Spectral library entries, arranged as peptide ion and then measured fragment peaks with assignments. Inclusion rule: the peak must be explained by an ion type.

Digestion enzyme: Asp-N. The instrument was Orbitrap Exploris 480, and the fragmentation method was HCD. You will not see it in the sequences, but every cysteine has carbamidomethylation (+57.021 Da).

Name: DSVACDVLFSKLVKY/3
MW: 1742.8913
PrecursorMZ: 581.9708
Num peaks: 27
120.081 16 imm F
133.044 12 imm C(cam)
136.076 27 imm Y
175.071 80 a2
182.082 21 y1
185.056 33 b2-H2O
203.067 67 b2
216.135 26 internal SK
232.076 27 internal AC
276.065 68 internal CD
284.124 93 b3-H2O
302.135 15 b3
310.177 82 y2
328.187 12 internal DVL
341.255 14 internal KLV
347.102 100 internal ACD
363.203 17 internal FSK
375.134 43 internal CDV
418.177 21 internal SVAC
446.171 38 internal VACD
476.289 17 internal LFSK
499.306 11 y8 2+
650.424 18 y5
737.461 35 y6
884.526 56 y7
997.611 46 y8
1211.708 36 y10
Match confidence: confident, 99%

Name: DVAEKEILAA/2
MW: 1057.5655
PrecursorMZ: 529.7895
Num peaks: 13
161.093 33 y2
187.108 100 a2
215.103 44 b2
286.141 8 b3
458.226 9 internal AEKE
484.312 12 internal KEIL
654.311 13 b6-H2O
672.322 36 b6
755.430 9 y7-H2O
773.436 11 y7
785.404 41 b7
844.478 8 y8
898.493 13 b8
Match confidence: confident, 99%

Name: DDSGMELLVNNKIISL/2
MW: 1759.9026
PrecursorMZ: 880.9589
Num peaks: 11
132.102 16 y1
201.124 34 y2-H2O
219.134 100 y2
357.105 21 b4-H2O
375.116 19 b4
470.273 29 internal NNKI
506.157 22 b5
635.200 19 b6
748.286 53 b7
861.375 29 b8
1429.697 28 b13
Match confidence: confident, 99%